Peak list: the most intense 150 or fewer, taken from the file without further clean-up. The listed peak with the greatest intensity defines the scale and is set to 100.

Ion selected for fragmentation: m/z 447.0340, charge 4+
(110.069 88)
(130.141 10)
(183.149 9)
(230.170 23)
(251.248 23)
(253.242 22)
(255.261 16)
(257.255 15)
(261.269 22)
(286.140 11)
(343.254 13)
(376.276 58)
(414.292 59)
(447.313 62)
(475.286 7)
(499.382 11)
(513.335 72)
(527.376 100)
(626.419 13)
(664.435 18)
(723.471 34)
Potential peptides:
#1 [+229.1629]-LALHVADIPIHK[+229.1629] (confidence 0.99)
PTMs: a TMT 6/10/11-plex tag on the N-terminus and a TMT 6/10/11-plex tag on K12
Precursor error: -0.5 ppm
Share of listed intensity explained: 76%
Backbone bonds with an ion: 9 of 11
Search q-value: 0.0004
Source protein: Dynein heavy chain, axonemal (MGAL_10B033360, A0A8B6BDQ5)
Taxon: Mytilus galloprovincialis
Neutral mass: 1784.107 Da
Residues the ladder does not order: V5-D7
Assigned peaks: {"110.069": "H immonium", "130.141": "reporter ion", "230.170": "intact tag", "286.140": "internal VAD", "343.254": "b1", "376.276": "y1", "414.292": "b2", "475.286": "b7^2+", "499.382": "a3", "513.335": "y2", "527.376": "b3", "626.419": "y3", "664.435": "b4", "723.471": "y4"}

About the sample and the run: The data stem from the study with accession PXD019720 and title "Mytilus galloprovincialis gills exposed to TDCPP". Species: Mytilus galloprovincialis. Conditions of this sample: run type: fraction series; material: gills; mixed conditions: control, solvent control (acetone) and TDCPP 10 µg/L at 7 and 28 days; extract: high pH reversed-phase peptide fraction; fraction: fraction 7. The digestion used trypsin. Instrument = LTQ Orbitrap Elite.